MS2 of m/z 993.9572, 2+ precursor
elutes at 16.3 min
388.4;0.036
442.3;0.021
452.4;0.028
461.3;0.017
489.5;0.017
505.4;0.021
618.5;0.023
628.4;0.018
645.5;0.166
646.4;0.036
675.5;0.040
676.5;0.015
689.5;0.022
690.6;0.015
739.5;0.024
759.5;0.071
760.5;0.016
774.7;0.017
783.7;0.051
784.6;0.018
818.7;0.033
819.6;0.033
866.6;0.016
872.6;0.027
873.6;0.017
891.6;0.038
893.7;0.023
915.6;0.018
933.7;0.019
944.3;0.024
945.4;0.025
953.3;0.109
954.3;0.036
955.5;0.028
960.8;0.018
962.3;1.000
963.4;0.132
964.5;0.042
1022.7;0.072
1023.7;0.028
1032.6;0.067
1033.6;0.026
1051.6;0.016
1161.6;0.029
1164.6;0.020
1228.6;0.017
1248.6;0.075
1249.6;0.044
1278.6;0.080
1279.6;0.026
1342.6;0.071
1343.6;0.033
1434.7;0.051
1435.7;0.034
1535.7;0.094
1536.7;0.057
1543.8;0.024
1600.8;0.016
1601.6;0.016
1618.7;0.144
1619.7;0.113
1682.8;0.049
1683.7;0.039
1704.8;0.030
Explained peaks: 461.3 is y4 | 645.5 is y6 | 872.6 is y8 | 1032.6 is y9 | 1161.6 is y10 | 1248.6 is y11 | 689.5 is y12(2+) | 1434.7 is y13 | 1535.7 is y14 | 452.4 is b1 | 739.5 is b4 | 955.5 is b6 | 1228.6 is b8 | 1342.6 is b9 | 646.4 is y6+i | 873.6 is y8+i | 1033.6 is y9+i | 1249.6 is y11+i | 1343.6 is b9+i | 1435.7 is y13+i | 1536.7 is y14+i
Shortlist:
#1 [iTRAQ8plex]-M[Oxidation]TGESEC[Carbamidomethyl]LNPSAQSR - 99%
Elemental formula: C71[13C]7H131N24[15N]O31S2; Precursor error: -4.6 ppm; Explained intensity: 27%; Observed mass: 1985.900 Da

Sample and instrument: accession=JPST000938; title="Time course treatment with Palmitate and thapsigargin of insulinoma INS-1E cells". Biological source: Rattus rattus. Sample conditions: material: INS-1E insulinoma cells; strain: INS-1E. The peptides result from digestion with trypsin. The measurements used LTQ Orbitrap Velos as the mass spectrometer and CID for fragmentation. Fragments were measured at unit resolution, so match them within 0.5 m/z.